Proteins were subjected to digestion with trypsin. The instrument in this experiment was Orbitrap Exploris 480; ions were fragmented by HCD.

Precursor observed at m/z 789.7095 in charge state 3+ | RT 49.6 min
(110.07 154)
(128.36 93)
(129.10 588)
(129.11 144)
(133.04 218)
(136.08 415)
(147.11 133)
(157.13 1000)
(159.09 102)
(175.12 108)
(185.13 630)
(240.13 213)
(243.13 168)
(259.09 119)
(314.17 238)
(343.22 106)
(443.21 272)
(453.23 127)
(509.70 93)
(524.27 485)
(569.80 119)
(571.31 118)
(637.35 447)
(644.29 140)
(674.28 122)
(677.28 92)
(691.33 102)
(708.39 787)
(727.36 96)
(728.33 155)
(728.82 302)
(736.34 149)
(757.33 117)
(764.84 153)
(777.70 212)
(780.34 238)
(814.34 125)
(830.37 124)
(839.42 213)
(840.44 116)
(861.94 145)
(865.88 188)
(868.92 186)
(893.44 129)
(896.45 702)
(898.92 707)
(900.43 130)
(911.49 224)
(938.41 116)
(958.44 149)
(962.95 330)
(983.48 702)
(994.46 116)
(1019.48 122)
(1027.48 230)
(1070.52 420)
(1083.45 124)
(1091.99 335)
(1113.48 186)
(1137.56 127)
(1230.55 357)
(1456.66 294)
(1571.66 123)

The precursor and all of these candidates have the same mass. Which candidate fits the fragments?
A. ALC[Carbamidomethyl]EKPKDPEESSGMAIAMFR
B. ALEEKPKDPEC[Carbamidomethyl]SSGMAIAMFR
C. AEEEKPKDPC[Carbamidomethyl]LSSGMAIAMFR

Option: B; peptide: ALEEKPKDPEC[Carbamidomethyl]SSGMAIAMFR.

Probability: 99%
Peak annotations: 175.12 -> y1, 453.23 -> y3, 524.27 -> y4, 637.35 -> y5, 708.39 -> y6, 839.42 -> y7, 896.45 -> y8, 983.48 -> y9, 1070.52 -> y10, 1230.55 -> y11, 1456.66 -> y13, 728.82 -> y13²⁺, 1571.66 -> y14, 898.92 -> y16²⁺, 962.95 -> y17²⁺, 1027.48 -> y18²⁺, 1091.99 -> y19²⁺, 185.13 -> b2, 314.17 -> b3, 443.21 -> b4, 571.31 -> b5, 911.49 -> b8, 1137.56 -> b10, 736.34 -> b13²⁺, 764.84 -> b14²⁺, 830.37 -> b15²⁺, 865.88 -> b16²⁺, 157.13 -> a2, 243.13 -> internal LE, 259.09 -> internal EE, 129.11 -> imm(R), 133.04 -> imm(C(cam))